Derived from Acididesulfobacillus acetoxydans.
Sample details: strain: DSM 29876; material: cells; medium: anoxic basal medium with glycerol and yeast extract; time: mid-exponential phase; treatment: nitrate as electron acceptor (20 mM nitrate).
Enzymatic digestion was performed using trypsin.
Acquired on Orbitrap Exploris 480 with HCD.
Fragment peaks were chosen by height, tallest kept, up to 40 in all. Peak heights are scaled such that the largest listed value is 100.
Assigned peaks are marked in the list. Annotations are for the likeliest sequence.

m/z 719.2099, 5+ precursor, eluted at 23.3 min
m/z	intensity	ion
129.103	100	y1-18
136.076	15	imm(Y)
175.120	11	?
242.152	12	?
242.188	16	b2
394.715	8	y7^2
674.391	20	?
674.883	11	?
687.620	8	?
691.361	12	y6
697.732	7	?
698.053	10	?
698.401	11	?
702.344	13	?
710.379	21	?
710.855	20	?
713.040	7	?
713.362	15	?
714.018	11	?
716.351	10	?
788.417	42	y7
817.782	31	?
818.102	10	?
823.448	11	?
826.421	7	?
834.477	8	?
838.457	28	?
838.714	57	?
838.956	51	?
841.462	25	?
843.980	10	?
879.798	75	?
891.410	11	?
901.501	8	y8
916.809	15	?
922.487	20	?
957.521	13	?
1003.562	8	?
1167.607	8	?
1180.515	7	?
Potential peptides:
  IKPLDDRVLVKPVDPVEKTQSGIYLPDTAKEK	0.60
Precursor neutral mass: 3591.013 Da